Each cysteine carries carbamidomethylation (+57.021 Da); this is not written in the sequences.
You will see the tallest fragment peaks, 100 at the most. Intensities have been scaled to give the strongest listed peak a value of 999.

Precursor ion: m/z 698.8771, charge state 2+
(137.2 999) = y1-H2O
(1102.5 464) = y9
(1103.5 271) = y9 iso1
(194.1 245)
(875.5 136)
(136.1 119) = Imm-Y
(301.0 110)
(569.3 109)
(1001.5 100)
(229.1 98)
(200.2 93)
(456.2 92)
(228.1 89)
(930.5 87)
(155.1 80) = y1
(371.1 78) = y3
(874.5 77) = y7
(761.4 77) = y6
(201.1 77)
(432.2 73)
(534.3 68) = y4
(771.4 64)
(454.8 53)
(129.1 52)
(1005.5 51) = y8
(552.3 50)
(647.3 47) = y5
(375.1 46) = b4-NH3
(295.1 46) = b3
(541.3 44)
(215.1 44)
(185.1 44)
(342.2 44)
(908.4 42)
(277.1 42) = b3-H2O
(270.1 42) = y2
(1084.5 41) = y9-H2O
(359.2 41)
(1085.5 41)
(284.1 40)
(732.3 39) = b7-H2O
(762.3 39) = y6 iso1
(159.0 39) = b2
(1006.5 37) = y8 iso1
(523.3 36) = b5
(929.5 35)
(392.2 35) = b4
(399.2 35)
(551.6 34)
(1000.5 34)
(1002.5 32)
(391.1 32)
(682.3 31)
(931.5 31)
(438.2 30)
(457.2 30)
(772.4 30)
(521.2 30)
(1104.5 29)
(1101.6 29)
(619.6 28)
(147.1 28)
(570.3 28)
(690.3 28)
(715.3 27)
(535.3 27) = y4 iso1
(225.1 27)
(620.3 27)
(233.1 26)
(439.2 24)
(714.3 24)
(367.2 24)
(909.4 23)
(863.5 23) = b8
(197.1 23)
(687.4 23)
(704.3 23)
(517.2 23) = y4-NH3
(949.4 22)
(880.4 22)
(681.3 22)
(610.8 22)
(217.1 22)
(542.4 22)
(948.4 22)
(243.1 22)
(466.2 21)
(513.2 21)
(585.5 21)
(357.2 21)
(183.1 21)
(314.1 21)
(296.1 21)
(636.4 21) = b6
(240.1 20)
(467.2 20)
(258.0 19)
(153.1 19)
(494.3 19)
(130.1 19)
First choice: TGK[Label:13C(6)15N(2)]PMINLYTDK[Label:13C(6)15N(2)]
Match probability: 99%
Chemical formula: C49[13C]12H101N11[15N]4O19S; Error: -0.5 ppm; Cleavages seen: 10 of 11; Protein match: TATA-binding protein-associated factor 2N (TAF15, Q92804); Precursor neutral mass: 1395.740 Da

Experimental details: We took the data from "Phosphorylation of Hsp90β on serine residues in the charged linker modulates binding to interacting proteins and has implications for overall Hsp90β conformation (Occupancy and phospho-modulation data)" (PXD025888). The sample derives from Homo sapiens. The peptides were measured on Orbitrap Fusion. Low-resolution MS/MS; allow 0.5 m/z on fragment masses.